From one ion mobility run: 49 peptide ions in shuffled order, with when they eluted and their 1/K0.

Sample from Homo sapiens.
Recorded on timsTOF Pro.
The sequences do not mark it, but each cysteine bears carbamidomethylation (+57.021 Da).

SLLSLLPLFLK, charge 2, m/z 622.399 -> 1/K0 0.941, RT 109.0 min
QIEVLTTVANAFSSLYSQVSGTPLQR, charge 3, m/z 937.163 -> 1/K0 1.144, RT 110.0 min
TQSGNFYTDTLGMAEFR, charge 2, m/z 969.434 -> 1/K0 1.169, RT 75.9 min
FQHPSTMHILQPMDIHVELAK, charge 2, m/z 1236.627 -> 1/K0 1.336, RT 63.3 min
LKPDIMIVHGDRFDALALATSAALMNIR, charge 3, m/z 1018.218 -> 1/K0 1.268, RT 95.8 min
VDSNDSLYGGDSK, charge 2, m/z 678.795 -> 1/K0 0.956, RT 26.8 min
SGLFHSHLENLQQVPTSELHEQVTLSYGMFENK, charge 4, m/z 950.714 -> 1/K0 1.142, RT 75.5 min
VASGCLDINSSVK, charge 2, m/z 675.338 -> 1/K0 0.988, RT 39.3 min
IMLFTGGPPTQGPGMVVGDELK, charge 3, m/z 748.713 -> 1/K0 0.963, RT 84.8 min
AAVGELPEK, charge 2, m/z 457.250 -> 1/K0 0.794, RT 28.2 min
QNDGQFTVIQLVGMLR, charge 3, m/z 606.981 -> 1/K0 0.890, RT 101.1 min
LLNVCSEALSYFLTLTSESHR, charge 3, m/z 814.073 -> 1/K0 1.116, RT 103.9 min
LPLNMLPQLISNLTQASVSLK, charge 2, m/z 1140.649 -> 1/K0 1.297, RT 110.9 min
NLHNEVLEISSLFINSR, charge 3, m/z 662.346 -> 1/K0 0.954, RT 89.2 min
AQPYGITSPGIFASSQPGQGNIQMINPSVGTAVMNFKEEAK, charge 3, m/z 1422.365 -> 1/K0 1.314, RT 88.5 min
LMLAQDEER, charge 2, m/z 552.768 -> 1/K0 0.902, RT 33.2 min
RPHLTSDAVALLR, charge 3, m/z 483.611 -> 1/K0 0.830, RT 42.6 min
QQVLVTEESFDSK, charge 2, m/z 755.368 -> 1/K0 1.025, RT 47.2 min
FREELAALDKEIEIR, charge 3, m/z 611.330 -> 1/K0 0.925, RT 61.0 min
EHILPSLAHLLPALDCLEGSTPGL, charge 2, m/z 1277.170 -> 1/K0 1.333, RT 104.3 min
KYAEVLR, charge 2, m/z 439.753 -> 1/K0 0.820, RT 19.8 min
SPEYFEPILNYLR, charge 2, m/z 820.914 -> 1/K0 1.071, RT 93.0 min
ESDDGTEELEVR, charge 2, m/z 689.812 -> 1/K0 0.957, RT 35.7 min
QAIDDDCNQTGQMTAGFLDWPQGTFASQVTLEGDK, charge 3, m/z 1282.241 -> 1/K0 1.214, RT 96.7 min
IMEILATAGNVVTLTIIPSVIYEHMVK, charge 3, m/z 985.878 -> 1/K0 1.228, RT 111.4 min
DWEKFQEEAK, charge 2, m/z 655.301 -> 1/K0 0.984, RT 14.8 min
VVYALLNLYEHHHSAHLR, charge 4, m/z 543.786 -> 1/K0 0.830, RT 48.3 min
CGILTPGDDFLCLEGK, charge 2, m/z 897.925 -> 1/K0 1.115, RT 82.3 min
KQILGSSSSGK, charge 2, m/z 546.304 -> 1/K0 0.871, RT 0.9 min
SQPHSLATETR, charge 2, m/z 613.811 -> 1/K0 0.910, RT 13.9 min
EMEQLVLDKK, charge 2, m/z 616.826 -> 1/K0 0.919, RT 36.0 min
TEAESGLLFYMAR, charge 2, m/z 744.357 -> 1/K0 1.017, RT 73.1 min
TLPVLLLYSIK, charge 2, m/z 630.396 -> 1/K0 0.982, RT 92.7 min
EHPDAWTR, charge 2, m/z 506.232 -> 1/K0 0.842, RT 17.7 min
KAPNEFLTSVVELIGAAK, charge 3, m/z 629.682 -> 1/K0 0.907, RT 97.0 min
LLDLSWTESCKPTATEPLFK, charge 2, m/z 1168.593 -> 1/K0 1.336, RT 78.6 min
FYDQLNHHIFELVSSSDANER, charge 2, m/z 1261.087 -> 1/K0 1.312, RT 67.7 min
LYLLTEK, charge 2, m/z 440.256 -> 1/K0 0.815, RT 47.3 min
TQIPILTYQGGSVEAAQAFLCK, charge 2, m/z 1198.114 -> 1/K0 1.298, RT 88.9 min
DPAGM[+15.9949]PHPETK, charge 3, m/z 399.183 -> 1/K0 0.765, RT 13.2 min
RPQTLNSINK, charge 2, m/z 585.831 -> 1/K0 0.902, RT 17.1 min
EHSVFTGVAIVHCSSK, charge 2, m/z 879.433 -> 1/K0 1.189, RT 40.0 min
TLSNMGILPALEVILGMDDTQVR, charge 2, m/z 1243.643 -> 1/K0 1.312, RT 113.2 min
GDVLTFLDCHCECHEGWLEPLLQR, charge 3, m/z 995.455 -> 1/K0 1.089, RT 89.6 min
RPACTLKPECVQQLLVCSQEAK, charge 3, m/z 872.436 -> 1/K0 1.000, RT 54.3 min
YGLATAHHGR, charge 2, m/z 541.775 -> 1/K0 0.884, RT 7.7 min
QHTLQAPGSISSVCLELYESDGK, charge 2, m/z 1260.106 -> 1/K0 1.334, RT 65.2 min
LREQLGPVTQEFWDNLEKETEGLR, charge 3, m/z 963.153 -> 1/K0 1.055, RT 90.3 min
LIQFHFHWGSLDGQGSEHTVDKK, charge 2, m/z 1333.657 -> 1/K0 1.356, RT 55.4 min